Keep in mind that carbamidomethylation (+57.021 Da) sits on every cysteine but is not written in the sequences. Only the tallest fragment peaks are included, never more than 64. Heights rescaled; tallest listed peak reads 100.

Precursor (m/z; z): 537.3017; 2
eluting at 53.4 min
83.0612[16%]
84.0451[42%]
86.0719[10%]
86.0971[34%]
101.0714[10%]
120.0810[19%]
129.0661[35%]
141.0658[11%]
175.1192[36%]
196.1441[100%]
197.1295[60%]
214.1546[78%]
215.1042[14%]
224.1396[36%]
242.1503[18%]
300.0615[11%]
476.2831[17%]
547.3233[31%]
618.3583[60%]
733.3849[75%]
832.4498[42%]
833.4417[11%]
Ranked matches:
* QLVDAATSLR | 0.99
Chemical formula: C45H80N14O16
Calculated mass: 1072.5877 Da
Share of listed intensity explained: 64%
Peak annotations: 84.0451 immonium Q-NH3 | 86.0971 immonium L/I | 101.0714 a1 | 175.1192 y1 | 214.1546 a2 | 215.1042 int(VD) | 224.1396 b2-H2O | 242.1503 b2 | 476.2831 y4 | 547.3233 y5 | 618.3583 y6 | 733.3849 y7 | 832.4498 y8

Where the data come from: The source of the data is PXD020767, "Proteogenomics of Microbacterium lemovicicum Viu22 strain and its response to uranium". Sample origin: Microbacterium sp. LEw-1055. Conditions of this sample: strain: Viu22. Protease: trypsin. Mass spectrometer used: Q Exactive HF.